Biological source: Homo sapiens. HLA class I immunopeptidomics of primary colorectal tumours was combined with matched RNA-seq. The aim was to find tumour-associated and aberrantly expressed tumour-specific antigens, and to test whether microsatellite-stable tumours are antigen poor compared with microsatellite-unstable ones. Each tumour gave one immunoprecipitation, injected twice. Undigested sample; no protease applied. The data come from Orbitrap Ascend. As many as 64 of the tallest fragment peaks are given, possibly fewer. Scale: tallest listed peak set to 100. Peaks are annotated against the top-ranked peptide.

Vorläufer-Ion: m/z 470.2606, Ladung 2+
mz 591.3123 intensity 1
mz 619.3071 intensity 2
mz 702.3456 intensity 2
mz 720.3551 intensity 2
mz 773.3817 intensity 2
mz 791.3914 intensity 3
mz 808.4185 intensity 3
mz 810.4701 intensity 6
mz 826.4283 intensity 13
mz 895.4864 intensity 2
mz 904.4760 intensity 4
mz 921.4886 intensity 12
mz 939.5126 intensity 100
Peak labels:
b5-NH3: 619.3071
b6-NH3: 720.3551
b7-NH3: 791.3914
b7: 808.4185
y7: 810.4701
prec: 939.5126
Proposed sequence: ERRGHTAL
ID confidence: 0.90
Chemical formula: C38H66N16O12; Monoisotopic mass: 938.5046 Da; Error: +2.2 ppm; Intensity explained: 76%; Cleavages seen: 2 of 7; From protein: NF-kappa-B inhibitor beta (NFKBIB, Q15653); Position in protein: 124-131; Taxon: Homo sapiens